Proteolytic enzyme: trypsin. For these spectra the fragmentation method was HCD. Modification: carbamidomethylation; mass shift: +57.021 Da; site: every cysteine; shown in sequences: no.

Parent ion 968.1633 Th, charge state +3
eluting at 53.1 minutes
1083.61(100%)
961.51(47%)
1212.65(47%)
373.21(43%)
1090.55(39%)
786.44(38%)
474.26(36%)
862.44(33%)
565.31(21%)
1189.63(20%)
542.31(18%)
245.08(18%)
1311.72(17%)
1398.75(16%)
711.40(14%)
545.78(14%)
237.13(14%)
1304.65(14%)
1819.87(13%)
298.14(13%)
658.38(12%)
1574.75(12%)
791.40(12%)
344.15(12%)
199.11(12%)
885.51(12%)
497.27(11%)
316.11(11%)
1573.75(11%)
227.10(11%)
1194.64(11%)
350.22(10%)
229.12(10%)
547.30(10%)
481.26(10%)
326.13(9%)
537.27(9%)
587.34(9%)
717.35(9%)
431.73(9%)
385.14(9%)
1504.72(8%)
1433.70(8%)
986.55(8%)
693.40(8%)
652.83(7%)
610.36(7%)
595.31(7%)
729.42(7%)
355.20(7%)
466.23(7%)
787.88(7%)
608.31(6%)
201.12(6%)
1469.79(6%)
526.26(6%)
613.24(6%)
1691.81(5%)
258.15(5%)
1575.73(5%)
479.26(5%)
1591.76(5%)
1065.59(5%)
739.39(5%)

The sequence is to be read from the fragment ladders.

Taking the precursor at m/z 968.1633 with its charge of 3+, we get a neutral mass of 2901.468 Da.

y-ion series, C-terminus onward, starting at 19.018 (water plus a proton):
y? 373.21: +354.19 = a gap of unknown composition
y? 474.26: +101.05 = T
y? 587.34: +113.08 = L/I
y? 658.38: +71.04 = A
y? 729.42: +71.04 = A
y? 786.44: +57.02 = G
y? 885.51: +99.07 = V
y? 986.55: +101.04 = T
y? 1083.61: +97.06 = P
y? 1212.65: +129.04 = E
y? 1311.72: +99.07 = V
y? 1398.75: +87.03 = S
y? 1469.79: +71.04 = A
From the final y ion to the full peptide (MH+): 1432.69 = a gap of unknown composition

b series read N-terminus first; origin at a proton (1.007):
b2 237.13: +236.12 = a gap (could be H + V, in either order)
b3 350.22: +113.09 = L/I
b5 565.31: +215.09 = a gap (could be N + T, or Q + S, in either order)
b7 791.40: +226.09 = a gap (could be E + P, in either order)
b8 862.44: +71.04 = A
b9 961.51: +99.07 = V
b10 1090.55: +129.04 = E
b11 1189.63: +99.08 = V
b12 1304.65: +115.02 = D
b13 1433.70: +129.05 = E
b14 1504.72: +71.02 = A
b15 1591.76: +87.04 = S
b17 1819.87: +228.11 = a gap (could be D + L/I, or E + V, or M + P, in either order)

That gives <gap 236.12>L<gap 215.09><gap 226.09>AVEVDEASVEPTVGAALT<gap 354.19>; these steps do not settle the rest. Leu and Ile weigh the same, so both are written L.

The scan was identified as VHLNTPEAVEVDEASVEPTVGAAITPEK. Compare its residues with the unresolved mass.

236.12 = VH (calculated 236.127)
215.09 = NT (calculated 215.091)
226.09 = PE (calculated 226.095)
354.19 = PEK (calculated 354.190)
The peptide's calculated mass is 2901.461 Da.

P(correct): 0.99
What each peak is: TP internal (199.11), TV internal (201.12), PE internal (227.10), y4-NH3²⁺ (229.12), b2 (237.13), DE internal (245.08), y2-H2O (258.15), PEA internal (298.14), DEA internal (316.11), EVD-H2O internal (326.13), EVD internal (344.15), b3 (350.22), y3-H2O (355.20), y3 (373.21), b8²⁺ (431.73), y4 (474.26), b9²⁺ (481.26), PTVGAA internal (497.27), PEAVE internal (526.26), b10-NH3²⁺ (537.27), y11²⁺ (542.31), b10²⁺ (545.78), b5-H2O (547.30), b5 (565.31), y5 (587.34), b11²⁺ (595.31), b12²⁺ (652.83), y6 (658.38), y7-H2O (711.40), b13²⁺ (717.35), y7 (729.42), y8 (786.44), b7 (791.40), b8 (862.44), y9 (885.51), b9 (961.51), y10 (986.55), y11-H2O (1065.59), y11 (1083.61), b10 (1090.55), b11 (1189.63), y12-H2O (1194.64), y12 (1212.65), b12 (1304.65), y13 (1311.72), y14 (1398.75), b13 (1433.70), y15 (1469.79), b14 (1504.72), b15-H2O (1573.75), b15-NH3 (1574.75), b15 (1591.76), b17 (1819.87)